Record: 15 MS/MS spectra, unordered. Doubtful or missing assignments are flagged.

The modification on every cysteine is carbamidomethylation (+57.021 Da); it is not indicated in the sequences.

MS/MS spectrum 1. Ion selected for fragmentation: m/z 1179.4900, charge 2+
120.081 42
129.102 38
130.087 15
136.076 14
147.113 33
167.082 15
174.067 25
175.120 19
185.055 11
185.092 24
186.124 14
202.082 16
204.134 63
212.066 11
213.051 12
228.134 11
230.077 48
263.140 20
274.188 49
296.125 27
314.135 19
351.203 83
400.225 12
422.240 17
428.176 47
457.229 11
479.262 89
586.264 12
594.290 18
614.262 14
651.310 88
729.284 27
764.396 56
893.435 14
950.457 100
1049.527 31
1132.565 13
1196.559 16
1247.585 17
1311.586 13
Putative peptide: DNSDPSENWDM[Oxidation]VGELGDGAFGK at M+2
Reliability: 99%
Modified residues: oxidation on M11
Formula: C98H142N26O40S
Monoisotopic mass: 2354.9597 Da
Observed mass: 2356.965 Da (M+2 peak)
Fragment matches:
120.08 F immonium
129.10 y1-H2O
130.09 y1-NH3
147.11 y1
167.08 internal PS-H2O
185.09 internal PS
186.12 y2-H2O
202.08 a2
204.13 y2
212.07 b2-H2O
213.05 b2-NH3
230.08 b2
296.13 internal PSE-H2O
314.14 internal PSE
351.20 y3
422.24 y4
428.18 internal PSEN
479.26 y5
594.29 y6
614.26 internal PSENW
651.31 y7
729.28 internal PSENWD
764.40 y8
893.44 y9
950.46 y10
1049.53 y11
1132.57 y12-CH4SO
1196.56 y12
1247.59 y13-CH4SO
1311.59 y13

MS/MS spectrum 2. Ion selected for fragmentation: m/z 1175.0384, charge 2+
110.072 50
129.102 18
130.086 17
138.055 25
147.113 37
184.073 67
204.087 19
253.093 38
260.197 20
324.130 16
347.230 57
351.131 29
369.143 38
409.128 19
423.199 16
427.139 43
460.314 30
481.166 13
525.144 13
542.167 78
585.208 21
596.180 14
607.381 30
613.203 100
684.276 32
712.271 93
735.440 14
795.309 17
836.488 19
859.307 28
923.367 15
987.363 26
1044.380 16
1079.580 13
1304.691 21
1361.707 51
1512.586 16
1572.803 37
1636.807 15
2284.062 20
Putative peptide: CEHDAVM[Oxidation]QGPQNETQFLSIK at M+1
Reliability: 99%
Modified residues: oxidation on M7
Formula: C98H154N28O35S2
Monoisotopic mass: 2347.0573 Da
Observed mass: 2348.062 Da (M+1 peak)
Fragment matches:
110.07 H immonium
129.10 y1-H2O
130.09 y1-NH3
147.11 y1
253.09 internal HD
260.20 y2
324.13 internal HDA
347.23 y3
409.13 b3-H2O
423.20 internal HDAV
427.14 b3
460.31 y4
542.17 b4
585.21 a5
607.38 y5
613.20 b5
684.28 a6
712.27 b6
735.44 y6
795.31 b7-CH4SO
836.49 y7
859.31 b7
923.37 b8-CH4SO
987.36 b8
1044.38 b9
1079.58 y9
1304.69 y11
1361.71 y12
1512.59 b13
1572.80 y14-CH4SO
1636.81 y14

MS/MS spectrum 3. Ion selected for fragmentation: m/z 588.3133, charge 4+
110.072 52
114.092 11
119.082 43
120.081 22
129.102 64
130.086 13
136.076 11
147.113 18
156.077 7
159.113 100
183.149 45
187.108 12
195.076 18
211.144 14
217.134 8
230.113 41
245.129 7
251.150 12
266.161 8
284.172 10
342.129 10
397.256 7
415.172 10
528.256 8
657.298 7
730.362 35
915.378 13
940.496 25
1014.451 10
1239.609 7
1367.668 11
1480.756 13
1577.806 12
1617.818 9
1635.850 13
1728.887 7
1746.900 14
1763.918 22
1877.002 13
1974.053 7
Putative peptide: TQFPIQTVRPELHW[Trp->Kynurenin]TDLHK
Reliability: 35%
Observed mass: 2349.224 Da
Fragment matches:
110.07 H immonium
120.08 F immonium
129.10 y1-H2O
130.09 y1-NH3
147.11 y1
230.11 b2
266.16 y2-H2O
284.17 y2
397.26 y3
1635.85 y13
1746.90 y14-NH3
1763.92 y14
1877.00 y15
1974.05 y16

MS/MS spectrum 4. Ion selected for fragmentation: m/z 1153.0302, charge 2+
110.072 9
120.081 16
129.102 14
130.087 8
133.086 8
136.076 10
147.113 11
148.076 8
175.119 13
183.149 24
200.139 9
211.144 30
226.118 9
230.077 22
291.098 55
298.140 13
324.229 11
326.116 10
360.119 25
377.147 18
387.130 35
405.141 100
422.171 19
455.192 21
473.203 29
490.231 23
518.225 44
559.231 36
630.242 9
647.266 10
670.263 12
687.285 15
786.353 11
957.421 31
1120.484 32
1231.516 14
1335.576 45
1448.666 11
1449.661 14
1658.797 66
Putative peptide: [Formyl]-FDNIEPLLSQYGNVQHCDK
Reliability: 80%
Observed mass: 2304.046 Da
Fragment matches:
110.07 H immonium
120.08 F immonium
129.10 y1-H2O
130.09 y1-NH3
136.08 Y immonium
147.11 y1
148.08 a1
183.15 internal PL-CO
211.14 internal PL
230.08 internal DN
291.10 b2
324.23 internal PLL
377.15 a3
387.13 b3-H2O
405.14 b3
422.17 y3
490.23 a4
518.23 b4
559.23 y4
630.24 b5-NH3
647.27 b5
670.26 y5-NH3
687.29 y5
786.35 y6
957.42 y8
1120.48 y9
1231.52 y10-NH3
1335.58 y11
1448.67 y12
1449.66 y12 13C
1658.80 y14

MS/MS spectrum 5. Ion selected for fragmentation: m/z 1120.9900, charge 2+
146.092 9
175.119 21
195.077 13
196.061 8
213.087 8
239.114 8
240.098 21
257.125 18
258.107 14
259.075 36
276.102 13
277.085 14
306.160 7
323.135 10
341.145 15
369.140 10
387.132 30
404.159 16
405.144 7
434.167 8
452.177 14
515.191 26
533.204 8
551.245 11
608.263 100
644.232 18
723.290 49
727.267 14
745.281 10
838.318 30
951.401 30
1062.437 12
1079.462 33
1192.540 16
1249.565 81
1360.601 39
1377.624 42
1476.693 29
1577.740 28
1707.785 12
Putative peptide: EM[Oxidation]QQETVQGLQIDDGGGMMR at M+2
Reliability: 90%
Modified residues: oxidation on M2
Formula: C88H147N27O35S3
Monoisotopic mass: 2237.9715 Da
Observed mass: 2239.965 Da (M+2 peak)
Fragment matches:
175.12 y1
213.09 b2-CH4SO
240.10 internal QE-H2O
257.13 internal QQ
258.11 internal QE
259.08 b2-H2O
276.10 internal M[Oxidation]Q
277.09 b2
306.16 y2
341.15 b3-CH4SO
387.13 b3-H2O
404.16 internal M[Oxidation]QQ
405.14 b3
515.19 b4-H2O
533.20 b4
551.25 y5
608.26 y6
644.23 b5-H2O
723.29 y7
745.28 b6-H2O
838.32 y8
951.40 y9
1062.44 y10-NH3
1079.46 y10
1192.54 y11
1249.57 y12
1360.60 y13-NH3
1377.62 y13
1476.69 y14
1577.74 y15

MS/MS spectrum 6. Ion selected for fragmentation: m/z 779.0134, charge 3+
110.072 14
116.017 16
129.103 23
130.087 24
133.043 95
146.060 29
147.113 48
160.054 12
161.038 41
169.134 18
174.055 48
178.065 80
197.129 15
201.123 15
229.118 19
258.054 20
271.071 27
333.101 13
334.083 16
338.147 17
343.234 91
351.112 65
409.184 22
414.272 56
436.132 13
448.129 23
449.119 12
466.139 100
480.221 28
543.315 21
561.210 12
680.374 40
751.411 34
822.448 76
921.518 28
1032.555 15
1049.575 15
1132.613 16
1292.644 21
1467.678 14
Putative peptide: CW[Trp->Kynurenin]DLASNQCM[Oxidation]QVAAHEAPVK
Reliability: 90%
Modified residues: oxidation to kynurenine on W2 and oxidation on M10
Formula: C96H151N29O33S3
Monoisotopic mass: 2334.0191 Da
Observed mass: 2334.018 Da
Fragment matches:
110.07 H immonium
129.10 y1-H2O
130.09 y1-NH3
133.04 a1
147.11 y1
169.13 internal PV-CO
197.13 internal PV
201.12 internal DL-CO
229.12 internal DL
333.10 b2-H2O
338.15 internal AHE
343.23 y3
351.11 b2
409.18 internal AAHE
414.27 y4
436.13 internal QCM[Oxidation]
448.13 b3-H2O
466.14 b3
543.32 y5
561.21 b4-H2O
680.37 y6
751.41 y7
822.45 y8
921.52 y9
1032.56 y10-NH3
1049.58 y10
1132.61 y11-CH4SO
1292.64 y12-CH4SO
1467.68 y13-NH3

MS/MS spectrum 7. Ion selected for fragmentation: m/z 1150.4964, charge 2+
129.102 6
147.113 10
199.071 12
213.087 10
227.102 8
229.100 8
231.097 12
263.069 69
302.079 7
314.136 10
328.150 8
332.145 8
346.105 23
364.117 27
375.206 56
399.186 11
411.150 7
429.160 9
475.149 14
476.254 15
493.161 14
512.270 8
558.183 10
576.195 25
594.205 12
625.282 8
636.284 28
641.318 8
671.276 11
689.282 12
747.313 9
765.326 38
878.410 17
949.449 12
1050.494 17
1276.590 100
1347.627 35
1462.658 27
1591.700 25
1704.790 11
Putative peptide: M[Oxidation]DTETLEDAPETAIECTPMK at M+2
Reliability: 99%
Modified residues: oxidation on M1
Formula: C93H152N22O39S3
Monoisotopic mass: 2296.9749 Da
Observed mass: 2298.978 Da (M+2 peak)
Fragment matches:
129.10 y1-H2O
147.11 y1
199.07 b2-CH4SO
213.09 internal TE-H2O
227.10 internal PE
229.10 internal PM
231.10 internal TE
263.07 b2
314.14 internal TET-H2O
328.15 internal PET
332.15 internal TET
346.11 b3-H2O
364.12 b3
375.21 y3
399.19 internal APET
429.16 b4-CH4SO
475.15 b4-H2O
476.25 y4
493.16 b4
512.27 internal PETAI
576.20 b5-H2O
594.21 b5
636.28 y5
641.32 internal PETAIE
689.28 b6-H2O
747.31 y6-H2O
765.33 y6
878.41 y7
949.45 y8
1050.49 y9
1276.59 y11
1347.63 y12
1462.66 y13
1591.70 y14
1704.79 y15

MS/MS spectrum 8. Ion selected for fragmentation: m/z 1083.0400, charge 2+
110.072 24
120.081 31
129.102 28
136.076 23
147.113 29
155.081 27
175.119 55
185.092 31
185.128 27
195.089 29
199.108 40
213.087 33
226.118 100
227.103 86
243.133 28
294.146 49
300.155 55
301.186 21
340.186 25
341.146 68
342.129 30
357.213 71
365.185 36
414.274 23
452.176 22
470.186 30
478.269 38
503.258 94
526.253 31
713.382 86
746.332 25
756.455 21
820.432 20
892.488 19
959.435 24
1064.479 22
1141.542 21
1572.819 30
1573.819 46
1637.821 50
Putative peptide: LADPEPGADEYLAAATVLAM[Oxidation]K at M+3
Reliability: 85%
Modified residues: oxidation on M20
Formula: C95H152N22O33S
Monoisotopic mass: 2161.0613 Da
Observed mass: 2164.065 Da (M+3 peak)
Fragment matches:
129.10 y1-H2O
136.08 Y immonium
147.11 y1
185.13 b2
294.15 y2
300.16 b3
301.19 y3-CH4SO
365.19 y3
414.27 y4-CH4SO
478.27 y4
526.25 b5
756.46 y8-CH4SO
1572.82 y16-CH4SO
1573.82 y16-CH4SO 13C

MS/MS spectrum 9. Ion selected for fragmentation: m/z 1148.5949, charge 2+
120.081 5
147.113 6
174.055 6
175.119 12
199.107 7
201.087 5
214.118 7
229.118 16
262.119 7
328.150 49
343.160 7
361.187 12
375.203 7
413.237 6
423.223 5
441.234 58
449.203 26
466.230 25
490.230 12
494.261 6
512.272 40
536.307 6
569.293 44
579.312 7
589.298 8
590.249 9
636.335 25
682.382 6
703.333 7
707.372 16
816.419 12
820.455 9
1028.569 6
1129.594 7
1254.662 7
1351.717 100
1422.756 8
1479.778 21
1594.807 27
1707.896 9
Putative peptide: VEVNFIN[Deamidated]GAPPELVLLGENDR
Reliability: 99%
Modified residues: deamidation on N7
Formula: C102H162N26O34
Monoisotopic mass: 2295.1747 Da
Observed mass: 2295.175 Da
Fragment matches:
120.08 F immonium
175.12 y1
229.12 b2
343.16 internal EVN
361.19 internal VNF
375.20 internal NFI
413.24 internal LLGE
490.23 internal EVNF
536.31 internal PPELV
579.31 y10++
589.30 b5
590.25 y5
703.33 y6
816.42 y7
1028.57 y9
1254.66 y11
1351.72 y12
1422.76 y13
1479.78 y14
1594.81 y15
1707.90 y16

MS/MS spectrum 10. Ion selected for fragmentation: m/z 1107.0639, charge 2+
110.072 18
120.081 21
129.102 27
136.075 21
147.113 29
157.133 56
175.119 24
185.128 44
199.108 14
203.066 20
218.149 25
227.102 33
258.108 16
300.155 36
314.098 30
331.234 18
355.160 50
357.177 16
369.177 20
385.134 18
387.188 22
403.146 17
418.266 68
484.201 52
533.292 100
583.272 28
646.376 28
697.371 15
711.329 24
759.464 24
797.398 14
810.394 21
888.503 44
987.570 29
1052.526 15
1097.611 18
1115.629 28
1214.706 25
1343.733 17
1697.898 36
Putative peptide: AIDSEPEQEVQVELLN[Deamidated]SLAK
Reliability: 99%
Modified residues: deamidation on N16
Formula: C95H157N23O37
Monoisotopic mass: 2212.1111 Da
Observed mass: 2212.113 Da
Fragment matches:
129.10 y1-H2O
147.11 y1
157.13 a2
185.13 b2
199.11 internal EP-CO
203.07 internal DS
218.15 y2
227.10 internal EP
258.11 internal EQ
300.16 b3
331.23 y3
355.16 internal PEQ
357.18 internal QEV
369.18 b4-H2O
387.19 b4
418.27 y4
484.20 internal EPEQ
533.29 y5
583.27 internal PEQEV
646.38 y6
711.33 internal PEQEVQ
759.46 y7
888.50 y8
987.57 y9
1097.61 y10-H2O
1115.63 y10
1214.71 y11
1343.73 y12
1697.90 y15

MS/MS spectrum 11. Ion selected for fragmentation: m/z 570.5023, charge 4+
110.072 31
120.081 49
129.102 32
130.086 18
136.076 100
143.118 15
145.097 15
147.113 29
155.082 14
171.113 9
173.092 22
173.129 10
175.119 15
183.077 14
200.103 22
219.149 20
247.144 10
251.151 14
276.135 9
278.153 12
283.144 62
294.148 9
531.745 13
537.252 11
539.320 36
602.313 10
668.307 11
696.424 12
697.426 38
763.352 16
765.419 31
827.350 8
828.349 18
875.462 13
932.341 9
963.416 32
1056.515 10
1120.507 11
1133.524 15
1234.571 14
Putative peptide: M[Oxidation]THSQEDSLTAVAW[Dioxidation]HSTSDK
Reliability: 35%
Observed mass: 2277.980 Da
Fragment matches:
110.07 H immonium
129.10 y1-H2O
130.09 y1-NH3
147.11 y1
531.75 y9++
537.25 y5
932.34 b8
963.42 y8
1133.52 y10
1234.57 y11

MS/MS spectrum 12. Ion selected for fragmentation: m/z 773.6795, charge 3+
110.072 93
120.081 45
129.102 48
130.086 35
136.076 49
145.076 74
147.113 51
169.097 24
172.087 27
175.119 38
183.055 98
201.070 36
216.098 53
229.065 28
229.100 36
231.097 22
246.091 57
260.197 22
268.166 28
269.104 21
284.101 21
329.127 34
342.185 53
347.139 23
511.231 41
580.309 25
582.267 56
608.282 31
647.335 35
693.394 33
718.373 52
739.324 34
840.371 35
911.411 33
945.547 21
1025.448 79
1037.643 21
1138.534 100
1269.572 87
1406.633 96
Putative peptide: MNTATEYVHMLNATMCATTR at M+3
Reliability: 99%
Modified residues: only the fixed ones
Formula: C94H154N28O32S4
Monoisotopic mass: 2315.0167 Da
Observed mass: 2318.017 Da (M+3 peak)
Fragment matches:
110.07 H immonium
136.08 Y immonium
175.12 y1
216.10 internal NT
229.07 b2-NH3
231.10 internal TE
246.09 b2
329.13 b3-H2O
347.14 b3
608.28 y5
739.32 y6
840.37 y7
911.41 y8
1025.45 y9
1138.53 y10
1269.57 y11
1406.63 y12

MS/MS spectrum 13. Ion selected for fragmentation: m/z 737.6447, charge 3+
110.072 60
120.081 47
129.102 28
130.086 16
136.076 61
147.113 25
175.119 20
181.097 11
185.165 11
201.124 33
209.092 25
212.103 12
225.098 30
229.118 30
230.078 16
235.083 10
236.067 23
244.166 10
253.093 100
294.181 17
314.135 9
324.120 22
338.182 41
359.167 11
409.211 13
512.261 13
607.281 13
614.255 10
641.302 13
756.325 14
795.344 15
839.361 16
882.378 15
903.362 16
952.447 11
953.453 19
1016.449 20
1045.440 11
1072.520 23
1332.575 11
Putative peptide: DHPESYHYYM[Oxidation]WNEFFK at M+2
Reliability: 55%
Observed mass: 2209.912 Da (M+2 peak)
Fragment matches:
110.07 H immonium
120.08 F immonium
129.10 y1-H2O
130.09 y1-NH3
136.08 Y immonium
147.11 y1
225.10 a2
235.08 b2-H2O
253.09 b2
294.18 y2
314.14 internal PES
614.26 internal PESYH
953.45 y7-CH4SO

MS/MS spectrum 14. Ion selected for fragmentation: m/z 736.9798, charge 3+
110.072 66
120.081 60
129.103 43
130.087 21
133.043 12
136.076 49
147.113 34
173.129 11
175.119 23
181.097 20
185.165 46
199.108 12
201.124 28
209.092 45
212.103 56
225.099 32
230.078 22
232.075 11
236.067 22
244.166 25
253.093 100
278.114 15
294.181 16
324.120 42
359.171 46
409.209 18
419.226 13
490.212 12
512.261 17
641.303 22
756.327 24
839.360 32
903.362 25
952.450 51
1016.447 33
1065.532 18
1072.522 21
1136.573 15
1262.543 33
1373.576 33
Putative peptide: EPDLDN[Deamidated]YCAIIM[Oxidation]DEAHER at M+1
Reliability: 90%
Modified residues: deamidation on N6 and oxidation on M12
Formula: C91H138N24O36S2
Monoisotopic mass: 2206.9147 Da
Observed mass: 2207.918 Da (M+1 peak)
Fragment matches:
110.07 H immonium
133.04 C(cam) immonium
136.08 Y immonium
175.12 y1
199.11 a2
209.09 b2-H2O
324.12 b3-H2O
512.26 y4
641.30 y5
756.33 y6
839.36 y7-CH4SO
903.36 y7
952.45 y8-CH4SO
1016.45 y8
1065.53 y9-CH4SO
1136.57 y10-CH4SO

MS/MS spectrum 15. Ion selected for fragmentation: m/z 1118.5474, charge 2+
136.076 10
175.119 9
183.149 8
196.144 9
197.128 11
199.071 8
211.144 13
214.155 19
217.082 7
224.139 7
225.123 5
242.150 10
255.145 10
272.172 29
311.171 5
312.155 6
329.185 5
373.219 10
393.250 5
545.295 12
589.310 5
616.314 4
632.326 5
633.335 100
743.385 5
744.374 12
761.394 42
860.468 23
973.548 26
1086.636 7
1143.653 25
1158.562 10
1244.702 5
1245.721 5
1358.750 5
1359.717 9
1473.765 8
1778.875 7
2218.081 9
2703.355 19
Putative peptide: QLSESW[Dioxidation]DNTGLLVQPYTPR
Reliability: 90%
Modified residues: dioxidation on W6
Formula: C98H150N26O34
Monoisotopic mass: 2235.0808 Da
Observed mass: 2235.080 Da
Fragment matches:
136.08 Y immonium
175.12 y1
199.07 internal SE-H2O
214.16 a2
217.08 internal SE
224.14 b2-H2O
225.12 b2-NH3
242.15 b2
255.15 y2-NH3
272.17 y2
311.17 b3-H2O
312.16 b3-NH3
329.19 b3
373.22 y3
616.31 y5-NH3
633.34 y5
743.39 y6-H2O
744.37 y6-NH3
761.39 y6
860.47 y7
973.55 y8
1086.64 y9
1143.65 y10
1244.70 y11
1358.75 y12
1473.77 y13
1778.88 y15

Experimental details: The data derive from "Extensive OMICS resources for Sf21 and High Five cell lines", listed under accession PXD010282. The study's record names Spodoptera frugiperda and Trichoplusia ni. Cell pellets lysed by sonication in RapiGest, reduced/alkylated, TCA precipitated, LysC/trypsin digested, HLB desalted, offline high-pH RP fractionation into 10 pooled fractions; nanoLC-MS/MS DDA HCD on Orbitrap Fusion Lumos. Digestion enzyme: trypsin. The peak lists were processed by MaxQuant, which moves fragments of known charge to their 1+ m/z.